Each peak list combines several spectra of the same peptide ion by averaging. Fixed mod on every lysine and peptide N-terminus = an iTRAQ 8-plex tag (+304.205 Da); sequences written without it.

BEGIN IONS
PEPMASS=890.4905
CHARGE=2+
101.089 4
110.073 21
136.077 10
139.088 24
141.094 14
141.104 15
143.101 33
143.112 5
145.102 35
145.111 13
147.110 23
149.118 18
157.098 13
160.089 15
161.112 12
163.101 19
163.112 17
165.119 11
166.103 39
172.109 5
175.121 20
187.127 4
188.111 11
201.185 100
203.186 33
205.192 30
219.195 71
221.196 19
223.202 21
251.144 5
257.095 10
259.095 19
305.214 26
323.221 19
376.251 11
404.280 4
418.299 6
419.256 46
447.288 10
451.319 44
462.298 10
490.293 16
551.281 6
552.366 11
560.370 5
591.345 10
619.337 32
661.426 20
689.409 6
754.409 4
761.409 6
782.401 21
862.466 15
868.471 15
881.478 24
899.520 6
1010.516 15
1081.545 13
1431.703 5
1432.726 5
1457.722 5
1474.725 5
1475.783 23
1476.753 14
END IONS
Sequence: NAEYVEAFTK [0.99]
PTMs: only the fixed ones
Chemical formula: C67[13C]14H126N18[15N]2O24
Theoretical neutral mass: 1778.9664 Da
Matched intensity: 25%
Protein's organism: Escherichia coli
Residues whose order the peaks leave open: none
Identified fragments: 419.256 b1 | 451.319 y1 | 619.337 b3 | 305.214 whole tag | 881.478 b5 | 782.401 b4 | 490.293 b2 | 1010.516 b6 | 1081.545 b7 | 552.366 y2 | 591.345 a3 | 136.077 immonium Y | 462.298 a2 | 899.520 y5 | 754.409 a4

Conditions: This sample is of Escherichia coli origin. Fragmentation = HCD.